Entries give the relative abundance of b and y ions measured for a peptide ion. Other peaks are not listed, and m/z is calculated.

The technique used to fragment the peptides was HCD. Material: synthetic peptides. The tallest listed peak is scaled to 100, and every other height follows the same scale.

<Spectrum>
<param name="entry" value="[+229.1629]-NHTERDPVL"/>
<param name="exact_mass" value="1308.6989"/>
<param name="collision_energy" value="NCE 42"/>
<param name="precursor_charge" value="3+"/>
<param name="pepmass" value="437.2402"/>
<productMz>132.102 231.170 241.140 291.664 344.213 356.185 434.235 443.250 481.272 491.749 540.275 582.320 711.362 728.394 829.441</productMz>
<intensity>26 5 21 11 100 7 22 5 29 56 11 7 11 11 4</intensity>
<ann>"y1" "y2" "b2 2+" "b3 2+" "b1" "b4 2+" "b5 2+" "y4" "b2" "b6 2+" "b7 2+" "b3" "b4" "y6" "y7"</ann>
</Spectrum>

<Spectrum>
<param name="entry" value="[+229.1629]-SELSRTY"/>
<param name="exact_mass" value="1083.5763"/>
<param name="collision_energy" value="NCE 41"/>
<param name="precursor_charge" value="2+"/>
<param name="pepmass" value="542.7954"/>
<productMz>182.081 283.129 317.202 401.735 446.245 526.262 559.329 639.346 646.361 768.389</productMz>
<intensity>33 17 12 32 100 11 86 26 46 13</intensity>
<ann>"y1" "y2" "b1" "b5 2+" "b2" "y4" "b3" "y5" "b4" "y6"</ann>
</Spectrum>

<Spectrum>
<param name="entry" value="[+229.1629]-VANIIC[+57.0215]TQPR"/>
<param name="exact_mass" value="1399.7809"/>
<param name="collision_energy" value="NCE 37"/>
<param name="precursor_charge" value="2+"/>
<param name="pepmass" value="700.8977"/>
<productMz>175.119 272.172 329.239 400.230 400.276 501.278 514.319 627.403 661.309 740.487 774.393 887.477 900.517 1001.520 1072.557 1129.624</productMz>
<intensity>29 36 59 7 28 10 84 100 19 53 25 10 23 33 74 7</intensity>
<ann>"y1" "y2" "b1" "y3" "b2" "y4" "b3" "b4" "y5" "b5" "y6" "y7" "b6" "y8" "y9" "b8"</ann>
</Spectrum>

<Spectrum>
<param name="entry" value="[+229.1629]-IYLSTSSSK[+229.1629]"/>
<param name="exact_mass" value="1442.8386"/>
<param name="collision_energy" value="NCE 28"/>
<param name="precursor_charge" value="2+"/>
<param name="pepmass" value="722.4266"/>
<productMz>343.254 376.276 463.308 506.318 550.340 619.402 637.372 706.434 738.419 825.452 894.513 938.536 981.545 1068.578 1101.599</productMz>
<intensity>100 17 16 49 18 53 22 28 31 59 10 31 5 5 65</intensity>
<ann>"b1" "y1" "y2" "b2" "y3" "b3" "y4" "b4" "y5" "y6" "b6" "y7" "b7" "b8" "y8"</ann>
</Spectrum>

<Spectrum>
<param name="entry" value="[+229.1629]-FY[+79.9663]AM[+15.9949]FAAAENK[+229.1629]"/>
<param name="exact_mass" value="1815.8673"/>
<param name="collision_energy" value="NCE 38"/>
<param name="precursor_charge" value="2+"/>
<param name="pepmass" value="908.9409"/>
<productMz>376.276 377.239 490.319 619.361 620.268 690.398 691.305 761.435 832.473 838.341 979.541 985.409 1056.446 1126.576 1127.483 1198.521 1441.606</productMz>
<intensity>85 99 100 53 63 62 53 64 55 11 36 6 9 3 8 4 3</intensity>
<ann>"y1" "b1" "y2" "y3" "b2" "y4" "b3" "y5" "y6" "b4" "y7" "b5" "b6" "y8" "b7" "b8" "b10"</ann>
</Spectrum>

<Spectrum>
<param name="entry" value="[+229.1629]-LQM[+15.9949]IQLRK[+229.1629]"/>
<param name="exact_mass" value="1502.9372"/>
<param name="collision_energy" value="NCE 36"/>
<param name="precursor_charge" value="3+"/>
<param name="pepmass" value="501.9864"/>
<productMz>323.234 343.254 376.276 387.263 443.805 471.313 564.842 581.352 618.348 731.432 773.519 859.491</productMz>
<intensity>12 42 69 8 19 100 4 8 35 12 4 4</intensity>
<ann>"y3 2+" "b1" "y1" "y4 2+" "y5 2+" "b2" "b7 2+" "y7 2+" "b3" "b4" "y4" "b5"</ann>
</Spectrum>

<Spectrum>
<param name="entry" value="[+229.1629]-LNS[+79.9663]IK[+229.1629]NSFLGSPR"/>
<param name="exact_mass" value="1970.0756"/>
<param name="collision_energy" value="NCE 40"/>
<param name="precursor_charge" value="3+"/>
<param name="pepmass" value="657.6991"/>
<productMz>175.119 272.172 343.254 359.204 416.225 457.297 529.309 547.822 604.844 617.859 674.401 676.378 721.894 763.410 806.947 877.453 898.989</productMz>
<intensity>78 65 100 16 41 53 29 7 6 41 62 19 4 20 6 27 5</intensity>
<ann>"y1" "y2" "b1" "y3" "y4" "b2" "y5" "b5 2+" "b6 2+" "y9 2+" "y10 2+" "y6" "b8 2+" "y7" "b10 2+" "y8" "b12 2+"</ann>
</Spectrum>

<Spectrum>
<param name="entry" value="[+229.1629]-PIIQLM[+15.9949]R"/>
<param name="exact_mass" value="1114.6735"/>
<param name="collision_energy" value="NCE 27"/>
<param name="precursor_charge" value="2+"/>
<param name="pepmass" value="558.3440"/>
<productMz>175.119 322.154 440.307 553.391 563.297 676.381 681.450 794.534 941.569</productMz>
<intensity>100 6 29 60 15 14 63 49 27</intensity>
<ann>"y1" "y2" "b2" "b3" "y4" "y5" "b4" "b5" "b6"</ann>
</Spectrum>